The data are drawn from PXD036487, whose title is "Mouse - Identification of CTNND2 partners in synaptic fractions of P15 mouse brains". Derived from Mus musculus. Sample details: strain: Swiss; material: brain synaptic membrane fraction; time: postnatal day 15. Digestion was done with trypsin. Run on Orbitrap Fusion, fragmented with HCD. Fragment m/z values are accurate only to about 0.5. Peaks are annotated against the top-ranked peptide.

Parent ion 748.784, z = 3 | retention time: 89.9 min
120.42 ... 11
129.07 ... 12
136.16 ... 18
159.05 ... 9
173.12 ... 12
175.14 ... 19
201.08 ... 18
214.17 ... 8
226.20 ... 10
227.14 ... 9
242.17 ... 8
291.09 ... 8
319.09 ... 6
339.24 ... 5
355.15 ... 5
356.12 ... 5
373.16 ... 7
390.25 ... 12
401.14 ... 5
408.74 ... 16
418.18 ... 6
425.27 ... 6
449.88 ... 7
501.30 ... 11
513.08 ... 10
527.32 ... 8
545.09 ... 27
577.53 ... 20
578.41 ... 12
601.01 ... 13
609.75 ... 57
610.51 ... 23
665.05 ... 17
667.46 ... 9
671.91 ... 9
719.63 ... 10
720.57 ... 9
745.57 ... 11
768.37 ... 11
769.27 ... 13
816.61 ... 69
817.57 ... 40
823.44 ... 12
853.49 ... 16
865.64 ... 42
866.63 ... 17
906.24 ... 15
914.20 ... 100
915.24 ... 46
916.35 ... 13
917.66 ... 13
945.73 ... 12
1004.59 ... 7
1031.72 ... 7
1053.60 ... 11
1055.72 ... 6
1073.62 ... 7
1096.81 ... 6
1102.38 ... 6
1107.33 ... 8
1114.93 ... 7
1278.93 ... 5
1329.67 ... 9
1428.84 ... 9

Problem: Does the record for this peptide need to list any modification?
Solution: No, there is none to report.

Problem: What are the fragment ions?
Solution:
mz,ion
175.14,y1 +R
401.14,y3 +LL
823.44,y7
1114.93,y10 +PPP
671.91,y12(2+) +AR
768.37,y14(2+) +PP
816.61,y15(2+) +P
545.09,y15(3+)
865.64,y16(2+) +P
577.53,y16(3+)
914.20,y17(2+) +P
609.75,y17(3+)
1073.62,y21(2+)
214.17,b3 +VGG
418.18,b5 +GF
355.15,b8(2+) +PPP
1096.81,y10-H2O
129.07,a2
390.25,a5

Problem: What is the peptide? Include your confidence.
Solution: VGGGFPPPPPARPPPVLLPLLR (0.99)